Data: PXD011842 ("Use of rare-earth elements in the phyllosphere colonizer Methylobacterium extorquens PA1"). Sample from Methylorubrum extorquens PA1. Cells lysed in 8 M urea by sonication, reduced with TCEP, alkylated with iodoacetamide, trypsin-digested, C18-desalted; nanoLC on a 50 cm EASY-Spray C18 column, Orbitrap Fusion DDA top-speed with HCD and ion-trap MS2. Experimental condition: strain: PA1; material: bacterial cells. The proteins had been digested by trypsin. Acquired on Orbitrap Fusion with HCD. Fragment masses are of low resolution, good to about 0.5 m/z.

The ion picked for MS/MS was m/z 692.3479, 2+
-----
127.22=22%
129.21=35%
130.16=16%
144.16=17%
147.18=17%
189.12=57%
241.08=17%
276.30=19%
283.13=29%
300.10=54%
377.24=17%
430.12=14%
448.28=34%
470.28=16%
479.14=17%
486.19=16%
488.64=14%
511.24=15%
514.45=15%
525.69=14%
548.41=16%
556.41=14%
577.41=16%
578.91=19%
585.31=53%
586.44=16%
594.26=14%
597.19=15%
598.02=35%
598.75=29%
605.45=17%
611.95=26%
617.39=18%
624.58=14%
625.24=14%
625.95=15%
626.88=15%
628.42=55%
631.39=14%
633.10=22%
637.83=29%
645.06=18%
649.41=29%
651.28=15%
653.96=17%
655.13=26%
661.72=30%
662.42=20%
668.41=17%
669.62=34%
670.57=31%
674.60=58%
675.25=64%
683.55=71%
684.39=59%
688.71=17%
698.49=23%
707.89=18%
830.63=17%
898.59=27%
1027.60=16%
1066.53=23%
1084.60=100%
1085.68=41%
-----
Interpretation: (+57.02)-NQGESLIHATEK
Match confidence: 60%
Neutral mass: 1382.681 Da
Annotated peaks: y1-H2O (129.21), a1 (144.16), y1 (147.18), y2 (276.30), b2-NH3 (283.13), b2 (300.10), y3 (377.24), y4 (448.28), b4 (486.19), y9²⁺ (514.45), y5 (585.31), y5 13C (586.44), b6-H2O (668.41), prec-H2O²⁺ (683.55), y6 (698.49), y8 (898.59), y9 (1027.60), y10-H2O (1066.53), y10 (1084.60), y10 13C (1085.68)